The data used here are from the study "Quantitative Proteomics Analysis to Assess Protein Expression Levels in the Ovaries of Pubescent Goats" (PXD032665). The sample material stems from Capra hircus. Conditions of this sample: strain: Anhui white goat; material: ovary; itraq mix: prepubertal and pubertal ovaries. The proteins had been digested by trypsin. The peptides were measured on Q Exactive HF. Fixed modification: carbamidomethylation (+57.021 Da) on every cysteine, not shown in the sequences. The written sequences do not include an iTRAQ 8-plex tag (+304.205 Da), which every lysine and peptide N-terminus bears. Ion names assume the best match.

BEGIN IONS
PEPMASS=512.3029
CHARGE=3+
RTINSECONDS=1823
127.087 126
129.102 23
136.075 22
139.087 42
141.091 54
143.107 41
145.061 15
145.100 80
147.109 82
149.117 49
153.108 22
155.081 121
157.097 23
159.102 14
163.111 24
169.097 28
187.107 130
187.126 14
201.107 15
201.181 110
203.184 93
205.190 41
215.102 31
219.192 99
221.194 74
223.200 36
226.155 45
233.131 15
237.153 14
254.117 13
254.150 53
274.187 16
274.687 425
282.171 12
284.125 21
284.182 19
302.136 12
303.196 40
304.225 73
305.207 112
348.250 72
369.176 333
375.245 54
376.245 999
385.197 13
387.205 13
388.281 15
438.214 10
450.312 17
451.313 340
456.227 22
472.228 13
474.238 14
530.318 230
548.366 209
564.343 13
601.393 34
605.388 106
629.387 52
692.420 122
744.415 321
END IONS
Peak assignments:
451.313: y(1) +K
548.366: y(2) +P
274.687: y(2)^2+
605.388: y(3) +G
303.196: y(3)^2+
692.420: y(4) +S
376.245: b(1) +A
530.318: b(3) +PG
629.387: b(4) +V
744.415: b(5) +D
348.250: a(1)
601.393: a(4)
127.087: int(PG-CO)
129.102: int(GV-CO)
145.061: int(SG)
155.081: int(PG)
157.097: int(GV)
169.097: int(VS-H2O)
187.107: int(VS)
215.102: int(VD)
254.150: int(PGV)
369.176: int(PGVD)
305.207: tag ion
Sequence: APGVDVSGPK (confidence 0.99)
Mods: only the fixed ones
Elemental formula: C54[13C]14H115N17[15N]2O20
Calculated monoisotopic mass: 1533.8976 Da
Intensity explained: 75%
Backbone bonds with an ion: 8 of 9
Source protein: AHNAK nucleoprotein (AHNAK, A0A452EQJ4)
Neutral mass: 1533.887 Da
Residues the ladder does not order: P2-G3